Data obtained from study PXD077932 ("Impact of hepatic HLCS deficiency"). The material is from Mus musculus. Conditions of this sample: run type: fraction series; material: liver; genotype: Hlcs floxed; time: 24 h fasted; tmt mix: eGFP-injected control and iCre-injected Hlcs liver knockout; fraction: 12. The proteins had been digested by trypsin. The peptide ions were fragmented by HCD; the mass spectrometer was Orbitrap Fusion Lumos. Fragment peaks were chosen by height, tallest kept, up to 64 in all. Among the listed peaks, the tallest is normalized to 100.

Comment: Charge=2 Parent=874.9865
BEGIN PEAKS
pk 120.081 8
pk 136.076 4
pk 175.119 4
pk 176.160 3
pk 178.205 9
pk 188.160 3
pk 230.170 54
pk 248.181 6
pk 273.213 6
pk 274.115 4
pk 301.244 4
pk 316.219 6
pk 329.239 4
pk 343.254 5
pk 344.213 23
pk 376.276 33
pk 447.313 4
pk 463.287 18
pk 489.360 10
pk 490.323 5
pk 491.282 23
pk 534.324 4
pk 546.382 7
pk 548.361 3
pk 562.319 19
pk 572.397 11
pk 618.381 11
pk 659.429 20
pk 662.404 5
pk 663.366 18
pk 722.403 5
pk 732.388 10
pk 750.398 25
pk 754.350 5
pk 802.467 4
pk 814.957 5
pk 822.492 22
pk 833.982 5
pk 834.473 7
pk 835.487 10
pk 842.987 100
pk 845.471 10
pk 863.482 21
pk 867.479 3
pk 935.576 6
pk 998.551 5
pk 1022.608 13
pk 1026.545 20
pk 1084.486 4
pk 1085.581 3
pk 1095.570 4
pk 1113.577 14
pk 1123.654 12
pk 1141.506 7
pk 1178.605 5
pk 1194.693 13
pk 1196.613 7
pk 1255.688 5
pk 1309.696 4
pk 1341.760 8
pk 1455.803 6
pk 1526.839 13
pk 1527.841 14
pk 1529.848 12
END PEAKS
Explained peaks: y1 +K[+229.1629] = 376.276, y2 +I = 489.360, b1 +[+229.1629]-N = 344.213, b2 +F = 491.282, b3 +A = 562.319, b4 +T = 663.366, b5 +S = 750.398, b6 +L = 863.482, b7 +Y = 1026.545, b8 +S = 1113.577, y3-CH4SO = 572.397, y3-H2O = 618.381, y4-CH4SO = 659.429, y5-CH4SO = 822.492, y6-CH4SO = 935.576, y7-CH4SO = 1022.608, y8-CH4SO = 1123.654, y9-CH4SO = 1194.693, y10-CH4SO = 1341.760, b5-H2O = 732.388, b6-H2O = 845.471, b8-H2O = 1095.570, b9-CH4SO = 1196.613, b10-CH4SO = 1309.696, a1 = 316.219, a2 = 463.287, a3 = 534.324, a5 = 722.403, a6 = 835.487, a7 = 998.551, a8 = 1085.581, precursor-CH4SO 2+ = 842.987, immonium F = 120.081, immonium Y = 136.076, tag ion = 230.170
Best hit: [+229.1629]-NFATSLYSM[+15.9949]IK[+229.1629] [very high]
Mass error: +0.0 ppm
Backbone bonds with an ion: 10 of 10
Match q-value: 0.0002